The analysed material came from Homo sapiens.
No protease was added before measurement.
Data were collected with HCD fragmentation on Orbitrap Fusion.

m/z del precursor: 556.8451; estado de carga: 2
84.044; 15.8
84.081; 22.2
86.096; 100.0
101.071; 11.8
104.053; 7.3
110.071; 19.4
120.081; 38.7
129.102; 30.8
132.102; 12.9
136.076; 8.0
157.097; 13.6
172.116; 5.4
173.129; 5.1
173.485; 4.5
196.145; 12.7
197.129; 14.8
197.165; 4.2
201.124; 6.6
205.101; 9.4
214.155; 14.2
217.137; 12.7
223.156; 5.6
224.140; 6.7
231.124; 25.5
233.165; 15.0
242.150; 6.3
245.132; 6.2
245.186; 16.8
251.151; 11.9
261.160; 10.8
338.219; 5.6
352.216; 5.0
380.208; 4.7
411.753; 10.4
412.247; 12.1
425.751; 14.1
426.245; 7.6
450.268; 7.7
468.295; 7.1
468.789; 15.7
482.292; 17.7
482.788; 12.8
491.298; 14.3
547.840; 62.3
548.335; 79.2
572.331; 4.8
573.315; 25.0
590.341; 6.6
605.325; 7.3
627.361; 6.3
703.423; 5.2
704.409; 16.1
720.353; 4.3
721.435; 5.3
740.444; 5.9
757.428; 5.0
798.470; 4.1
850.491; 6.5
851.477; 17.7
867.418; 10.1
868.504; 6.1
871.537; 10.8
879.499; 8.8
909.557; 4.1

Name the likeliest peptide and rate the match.
QLTKHLFLL
Assignment confidence: almost certain

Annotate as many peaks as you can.
132.102 = y1, 245.186 = y2, 871.537 = y7, 242.150 = b2, 721.435 = b6, 868.504 = b7, 491.298 = b8^2+, 224.140 = b2-H2O, 590.341 = b5-H2O, 703.423 = b6-H2O, 704.409 = b6-NH3, 352.216 = b6-H2O^2+, 850.491 = b7-H2O, 851.477 = b7-NH3, 425.751 = b7-H2O^2+, 426.245 = b7-NH3^2+, 482.292 = b8-H2O^2+, 482.788 = b8-NH3^2+, 101.071 = a1, 214.155 = a2, 547.840 = parent-H2O^2+, 548.335 = parent-NH3^2+, 223.156 = internal-HL-CO, 233.165 = internal-LF-CO, 251.151 = internal-HL, 261.160 = internal-LF, 84.044 = Q-NH3 immonium, 84.081 = K-NH3 immonium, 86.096 = L/I immonium, 110.071 = H immonium, 120.081 = F immonium

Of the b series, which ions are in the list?
b2, b6, b7 and b8.

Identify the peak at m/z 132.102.
The signal at m/z 132.102 is annotated y1: the last residue (L), charge 1+.

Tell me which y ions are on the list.
y1, y2 and y7.

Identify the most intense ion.
At m/z 86.096 the ion is L/I immonium, which denotes the immonium ion of leucine or isoleucine.